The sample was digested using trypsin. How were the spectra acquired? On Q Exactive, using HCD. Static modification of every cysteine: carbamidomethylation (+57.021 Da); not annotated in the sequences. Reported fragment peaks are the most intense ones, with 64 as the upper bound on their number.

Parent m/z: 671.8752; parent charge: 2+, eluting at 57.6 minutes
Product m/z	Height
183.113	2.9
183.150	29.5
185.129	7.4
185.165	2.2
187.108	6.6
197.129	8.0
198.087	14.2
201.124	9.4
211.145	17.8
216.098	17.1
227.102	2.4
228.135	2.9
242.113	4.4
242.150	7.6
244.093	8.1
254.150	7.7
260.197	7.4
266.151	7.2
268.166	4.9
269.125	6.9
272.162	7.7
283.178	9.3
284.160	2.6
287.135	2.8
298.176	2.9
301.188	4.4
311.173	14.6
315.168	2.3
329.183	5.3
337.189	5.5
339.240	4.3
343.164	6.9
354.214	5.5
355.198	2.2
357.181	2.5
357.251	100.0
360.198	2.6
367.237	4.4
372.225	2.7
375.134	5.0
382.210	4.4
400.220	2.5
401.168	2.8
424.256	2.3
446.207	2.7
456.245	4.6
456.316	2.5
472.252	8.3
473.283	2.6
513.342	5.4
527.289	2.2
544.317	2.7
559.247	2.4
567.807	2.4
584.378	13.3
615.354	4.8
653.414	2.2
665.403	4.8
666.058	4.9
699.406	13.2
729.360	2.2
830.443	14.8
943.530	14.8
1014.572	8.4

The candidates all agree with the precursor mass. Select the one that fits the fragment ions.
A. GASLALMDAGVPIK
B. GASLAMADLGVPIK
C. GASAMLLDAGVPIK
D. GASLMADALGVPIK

Chosen: A (GASLALMDAGVPIK). A count of matched b and y ions gives 12 for A, 9 for B, 8 for C and 7 for D.

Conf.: very high
Peak assignments: 183.113 = int(SL-H2O); 183.150 = int(PI-CO); 185.129 = int(LA); 197.129 = int(VP); 198.087 = b3-H2O; 201.124 = int(SL); 211.145 = int(PI); 216.098 = b3; 228.135 = int(AGV); 244.093 = int(DAG); 254.150 = int(GVP); 260.197 = y2; 272.162 = int(ASL); 301.188 = a4; 311.173 = b4-H2O; 329.183 = b4; 339.240 = y3-H2O; 343.164 = int(DAGV); 357.251 = y3; 367.237 = int(GVPI); 372.225 = a5; 375.134 = int(MDAG); 382.210 = b5-H2O; 400.220 = b5; 456.316 = y4; 513.342 = y5; 584.378 = y6; 699.406 = y7; 830.443 = y8; 943.530 = y9; 1014.572 = y10